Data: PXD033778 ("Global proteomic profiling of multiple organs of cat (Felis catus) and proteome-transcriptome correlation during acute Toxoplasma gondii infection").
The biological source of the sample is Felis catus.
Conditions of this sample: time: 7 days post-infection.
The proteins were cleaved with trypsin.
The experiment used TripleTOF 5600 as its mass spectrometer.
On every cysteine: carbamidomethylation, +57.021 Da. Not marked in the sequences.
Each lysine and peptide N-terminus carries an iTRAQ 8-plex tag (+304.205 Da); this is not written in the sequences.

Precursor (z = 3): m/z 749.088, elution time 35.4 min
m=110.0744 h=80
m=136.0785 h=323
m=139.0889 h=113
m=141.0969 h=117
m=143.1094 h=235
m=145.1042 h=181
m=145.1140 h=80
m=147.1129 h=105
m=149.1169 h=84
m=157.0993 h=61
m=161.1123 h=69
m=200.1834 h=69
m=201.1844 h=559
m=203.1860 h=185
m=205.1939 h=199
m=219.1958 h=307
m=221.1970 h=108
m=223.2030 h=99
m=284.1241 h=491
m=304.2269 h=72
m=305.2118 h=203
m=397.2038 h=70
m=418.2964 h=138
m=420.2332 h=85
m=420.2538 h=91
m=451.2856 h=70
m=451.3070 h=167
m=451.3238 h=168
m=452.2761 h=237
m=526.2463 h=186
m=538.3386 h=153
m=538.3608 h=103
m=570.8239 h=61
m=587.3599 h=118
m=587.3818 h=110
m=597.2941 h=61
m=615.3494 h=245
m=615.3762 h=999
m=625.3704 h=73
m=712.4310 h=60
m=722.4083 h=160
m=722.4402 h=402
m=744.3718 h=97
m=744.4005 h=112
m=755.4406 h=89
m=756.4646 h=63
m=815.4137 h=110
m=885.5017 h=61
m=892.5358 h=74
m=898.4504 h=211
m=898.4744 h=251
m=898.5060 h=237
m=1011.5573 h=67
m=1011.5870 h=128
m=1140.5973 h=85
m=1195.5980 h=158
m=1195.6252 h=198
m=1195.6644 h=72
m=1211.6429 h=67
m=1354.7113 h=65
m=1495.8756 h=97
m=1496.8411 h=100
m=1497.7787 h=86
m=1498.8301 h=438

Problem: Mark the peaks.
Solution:
m/z 451.32: y1 +K
m/z 538.36: y2 +S
m/z 625.37: y3 +S
m/z 722.44: y4 +P
m/z 892.54: y6 +GL
m/z 615.38: b4
m/z 712.43: b5 +P
m/z 898.51: b7 +AD
m/z 1011.59: b8 +L
m/z 1211.64: b10 +EA
m/z 587.38: a4
m/z 284.12: int(PAD)
m/z 597.29: int(PADLEA)
m/z 305.21: tag ion

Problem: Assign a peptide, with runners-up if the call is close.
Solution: GGPVPADLEAAAGLPSSK - firm

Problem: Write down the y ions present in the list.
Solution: y1, y2, y3, y4 and y6.

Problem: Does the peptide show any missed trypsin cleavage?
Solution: None present.